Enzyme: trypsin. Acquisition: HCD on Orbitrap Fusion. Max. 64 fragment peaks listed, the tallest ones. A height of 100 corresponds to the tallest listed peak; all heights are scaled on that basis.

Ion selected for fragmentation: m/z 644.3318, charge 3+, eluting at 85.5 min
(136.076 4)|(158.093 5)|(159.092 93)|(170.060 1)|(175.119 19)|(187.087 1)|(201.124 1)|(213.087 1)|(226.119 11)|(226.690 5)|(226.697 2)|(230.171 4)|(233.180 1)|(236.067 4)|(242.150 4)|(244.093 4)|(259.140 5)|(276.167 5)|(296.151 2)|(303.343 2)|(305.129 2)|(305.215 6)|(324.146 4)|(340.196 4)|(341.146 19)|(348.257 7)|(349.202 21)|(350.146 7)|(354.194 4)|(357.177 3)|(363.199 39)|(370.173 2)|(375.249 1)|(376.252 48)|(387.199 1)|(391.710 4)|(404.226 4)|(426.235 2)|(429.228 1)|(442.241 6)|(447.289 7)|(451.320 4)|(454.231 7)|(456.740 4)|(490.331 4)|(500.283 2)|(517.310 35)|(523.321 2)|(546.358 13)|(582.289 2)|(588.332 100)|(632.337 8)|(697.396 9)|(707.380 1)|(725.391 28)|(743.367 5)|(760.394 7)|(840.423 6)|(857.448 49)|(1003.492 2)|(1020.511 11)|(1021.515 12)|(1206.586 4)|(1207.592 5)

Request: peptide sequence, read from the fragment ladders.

The precursor, m/z 644.3318 with charge state 3+, has neutral mass 1929.974 Da.

Take water plus a proton (19.018) as the start and read the y series from the C-terminus:
y1 175.119: +156.101 = R
y2 276.167: +101.048 = T
y3 404.226: +128.059 = Q
y4 517.310: +113.084 = L/I
y5 632.337: +115.027 = D
y6 760.394: +128.057 = Q
y7 857.448: +97.054 = P
y8 1020.511: +163.063 = Y
y9 1206.586: +186.075 = W
Last y ion to whole peptide (MH+): 724.39 = residues not identified by this step

The b series is read from the N-terminus and starts from a proton (1.007):
b1 376.252: +375.245 = A with the terminal +304.21
b3 588.332: +212.080 = a gap (could be D + P, in either order)
b4 725.391: +137.059 = H

So far the sequence reads [TMTpro]-A{212.080}HWYPQDLQTR, with masses in place of the unread parts. Each L may be isoleucine.

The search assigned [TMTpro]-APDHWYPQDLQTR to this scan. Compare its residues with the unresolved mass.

Gap 212.080 -> PD (212.080)
Peptide mass: 1929.966 Da (calculated).

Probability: 99%
Peak labels: [(136.076, "imm. Y"), (158.093, "y(1)-NH3"), (159.092, "imm. W"), (175.119, "y(1)"), (213.087, "internal PD"), (226.119, "internal PQ"), (242.150, "internal LQ"), (244.093, "internal QD"), (259.140, "y(2)-NH3"), (276.167, "y(2)"), (296.151, "internal HW-CO"), (305.215, "whole tag"), (324.146, "internal HW"), (341.146, "internal PQD"), (348.257, "a(1)"), (350.146, "internal PDH"), (354.194, "b(4)-H2O++"), (357.177, "internal QDL"), (363.199, "b(4)++"), (376.252, "b(1)"), (387.199, "y(3)-NH3"), (404.226, "y(3)"), (429.228, "y(7)++"), (454.231, "internal PQDL"), (500.283, "y(4)-NH3"), (517.310, "y(4)"), (582.289, "internal PQDLQ"), (588.332, "b(3)"), (632.337, "y(5)"), (697.396, "a(4)"), (707.380, "b(4)-H2O"), (725.391, "b(4)"), (743.367, "y(6)-NH3"), (760.394, "y(6)"), (840.423, "y(7)-NH3"), (857.448, "y(7)"), (1003.492, "y(8)-NH3"), (1020.511, "y(8)"), (1021.515, "y(8) isotope"), (1206.586, "y(9)"), (1207.592, "y(9) isotope")]